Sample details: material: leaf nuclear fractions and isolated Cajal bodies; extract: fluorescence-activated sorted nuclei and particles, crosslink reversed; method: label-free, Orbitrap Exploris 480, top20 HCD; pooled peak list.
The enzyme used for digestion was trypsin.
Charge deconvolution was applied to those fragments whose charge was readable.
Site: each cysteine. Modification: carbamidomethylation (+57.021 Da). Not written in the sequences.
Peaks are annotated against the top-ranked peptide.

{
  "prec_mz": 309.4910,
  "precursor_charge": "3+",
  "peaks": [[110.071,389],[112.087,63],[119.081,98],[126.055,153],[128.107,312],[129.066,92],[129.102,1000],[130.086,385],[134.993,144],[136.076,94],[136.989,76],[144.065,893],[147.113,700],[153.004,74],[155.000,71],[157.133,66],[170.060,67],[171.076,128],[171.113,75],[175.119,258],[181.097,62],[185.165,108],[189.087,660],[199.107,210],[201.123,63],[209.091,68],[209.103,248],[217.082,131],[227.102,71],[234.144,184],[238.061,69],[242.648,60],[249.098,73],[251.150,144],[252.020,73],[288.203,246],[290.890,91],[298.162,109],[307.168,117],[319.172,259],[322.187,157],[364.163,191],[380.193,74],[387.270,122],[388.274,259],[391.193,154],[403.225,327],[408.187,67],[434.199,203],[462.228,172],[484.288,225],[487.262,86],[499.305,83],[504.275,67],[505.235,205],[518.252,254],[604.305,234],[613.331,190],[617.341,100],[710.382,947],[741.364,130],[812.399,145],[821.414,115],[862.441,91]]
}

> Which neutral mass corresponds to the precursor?
925.451 Da, i.e. (m/z − 1.00728) × 3.

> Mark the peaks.
- y1-H2O, 129.10
- y6, 710.38
- y1, 147.11
- a2, 189.09
- Imm-H, 110.07
- y1-NH3, 130.09
- y4, 484.29
- int. PEH, 364.16
- y5, 613.33
- y2, 234.14
- b2, 217.08
- y5²⁺, 307.17
- y5-H2O²⁺, 298.16
- int. EHL, 380.19
- y4²⁺, 242.65

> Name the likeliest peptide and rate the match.
DTPEHLSK
Conf.: very strong

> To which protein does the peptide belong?
Apoptosis inhibitor 5-like isoform X1 (LOC104229394, A0A1U7WP33, Nicotiana sylvestris), residues 105 to 112 (other genes whose proteins hold it: 5).

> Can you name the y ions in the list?
y1, y2, y4, y5 and y6.